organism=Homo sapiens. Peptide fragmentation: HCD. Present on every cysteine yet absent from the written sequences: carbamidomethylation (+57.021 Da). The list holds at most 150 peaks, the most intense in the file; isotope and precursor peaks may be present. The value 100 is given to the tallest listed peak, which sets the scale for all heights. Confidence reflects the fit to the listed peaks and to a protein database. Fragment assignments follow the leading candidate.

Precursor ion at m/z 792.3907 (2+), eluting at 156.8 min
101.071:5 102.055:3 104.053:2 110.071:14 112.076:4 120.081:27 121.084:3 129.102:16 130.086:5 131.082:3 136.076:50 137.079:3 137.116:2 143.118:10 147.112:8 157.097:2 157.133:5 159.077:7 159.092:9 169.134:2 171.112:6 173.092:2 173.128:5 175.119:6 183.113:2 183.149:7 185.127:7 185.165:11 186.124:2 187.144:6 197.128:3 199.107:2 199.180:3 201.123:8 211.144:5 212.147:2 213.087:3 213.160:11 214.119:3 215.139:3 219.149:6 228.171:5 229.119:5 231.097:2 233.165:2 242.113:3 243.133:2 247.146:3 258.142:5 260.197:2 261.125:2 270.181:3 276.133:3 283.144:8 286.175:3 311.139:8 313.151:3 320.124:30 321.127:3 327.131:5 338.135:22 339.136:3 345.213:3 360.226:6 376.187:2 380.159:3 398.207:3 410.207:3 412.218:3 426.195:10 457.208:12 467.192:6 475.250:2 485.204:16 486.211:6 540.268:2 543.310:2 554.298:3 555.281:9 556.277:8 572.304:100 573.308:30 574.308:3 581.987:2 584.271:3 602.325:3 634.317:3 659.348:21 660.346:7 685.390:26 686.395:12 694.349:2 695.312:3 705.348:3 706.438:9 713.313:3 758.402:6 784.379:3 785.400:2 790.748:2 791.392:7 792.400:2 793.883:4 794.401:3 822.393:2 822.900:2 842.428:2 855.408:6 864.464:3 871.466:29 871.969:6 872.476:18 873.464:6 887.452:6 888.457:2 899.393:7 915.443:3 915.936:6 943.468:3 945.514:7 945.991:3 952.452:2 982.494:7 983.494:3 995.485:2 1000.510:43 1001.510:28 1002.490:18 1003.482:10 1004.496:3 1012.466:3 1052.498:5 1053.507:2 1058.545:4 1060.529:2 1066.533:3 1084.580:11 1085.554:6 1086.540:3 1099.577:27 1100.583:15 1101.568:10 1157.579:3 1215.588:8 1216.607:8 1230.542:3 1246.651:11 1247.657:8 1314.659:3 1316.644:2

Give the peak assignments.
y_1 +K = 147.112, y_3 +NV = 360.226, y_4 +N[Deamidated] = 475.250, y_5 +P = 572.304, y_6 +I = 685.390, y_7 +W = 871.466, y_8 +E = 1000.510, y_9 +V = 1099.577, y_10 +F = 1246.651, b_3 +SSY = 338.135, b_4 +F = 485.204, b_5 +V = 584.271, b_6 +E = 713.313, b_7 +W = 899.393, y_1-H2O = 129.102, y_1-NH3 = 130.086, y_2-H2O = 228.171, y_5-NH3 = 555.281, y_8-H2O = 982.494, b_3-H2O = 320.124, b_4-H2O = 467.192, a_4 = 457.208, a_5 = 556.277, int IP-CO = 183.149, int NV-CO = 186.124, int VE-CO = 201.123, int IP = 211.144, int PN[Deamidated] = 213.087, int NV = 214.119, int FV-CO = 219.149, int VE = 229.119, int FV = 247.146, int YF-CO = 283.144, int YF = 311.139, int PN[Deamidated]N = 327.131, int FVE = 376.187, int YFV = 410.207, int PN[Deamidated]NV = 426.195, Imm-E = 102.055, Imm-F = 120.081, Imm-Y = 136.076, Imm-W = 159.092, Imm-F isotope = 121.084, Imm-Y isotope = 137.079, b_3-H2O isotope = 321.127, b_3 isotope = 339.136, b_4 isotope = 486.211, y_5 isotope = 573.308, y_5 2nd isotope = 574.308, y_6 isotope = 686.395, y_7 isotope = 872.476, y_8-H2O isotope = 983.494, y_8 isotope = 1001.510, y_9 isotope = 1100.583, y_10 isotope = 1247.657

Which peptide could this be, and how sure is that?
SSYFVEWIPN[Deamidated]NVK (0.90); else SSYFVEWIPNN[Deamidated]VK (0.10)

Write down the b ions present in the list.
b3, b4, b5, b6 and b7.

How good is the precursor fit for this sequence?
A theoretical m/z of 792.3907 puts the error at +0.1 ppm.

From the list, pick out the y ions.
y1, y3, y4, y5, y6, y7, y8, y9 and y10.

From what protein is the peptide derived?
Tubulin beta-3 chain (TUBB3, Q13509), residues 338 to 350 (not unique: other genes encoding it, 6).